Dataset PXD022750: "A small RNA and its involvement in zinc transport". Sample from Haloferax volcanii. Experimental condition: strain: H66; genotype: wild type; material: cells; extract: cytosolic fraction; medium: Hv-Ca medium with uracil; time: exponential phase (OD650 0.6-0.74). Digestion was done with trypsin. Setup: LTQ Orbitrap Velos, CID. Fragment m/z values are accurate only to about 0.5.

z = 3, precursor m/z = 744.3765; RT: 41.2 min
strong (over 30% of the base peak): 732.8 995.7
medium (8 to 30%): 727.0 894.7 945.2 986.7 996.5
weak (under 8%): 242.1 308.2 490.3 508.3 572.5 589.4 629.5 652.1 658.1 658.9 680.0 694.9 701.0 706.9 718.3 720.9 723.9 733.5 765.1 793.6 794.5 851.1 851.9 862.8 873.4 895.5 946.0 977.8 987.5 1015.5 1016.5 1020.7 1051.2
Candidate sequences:
#1 LQTTSDGGITNKPAEEVLSDR | confident, 99%
Theoretical neutral mass: 2230.1077 Da
Explained intensity: 55%
Bonds covered: 8 of 20
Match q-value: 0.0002
From protein: Archaemetzincin (amzA, A0A384K825)
Taxon: Haloferax volcanii
Measured neutral mass: 2230.108 Da
Residues whose order the peaks leave open: G7-I9, T10-K12, P13-R21
Assigned peaks: 1015.5 -> y9, 680.0 -> y12^2+ +TNK, 793.6 -> y15^2+ +GGI, 851.1 -> y16^2+ +D, 894.7 -> y17^2+ +S, 945.2 -> y18^2+ +T, 995.7 -> y19^2+ +T, 706.9 -> y20^3+ +Q, 242.1 -> b2 +LQ, 986.7 -> y19-H2O^2+, 1016.5 -> y9 isotope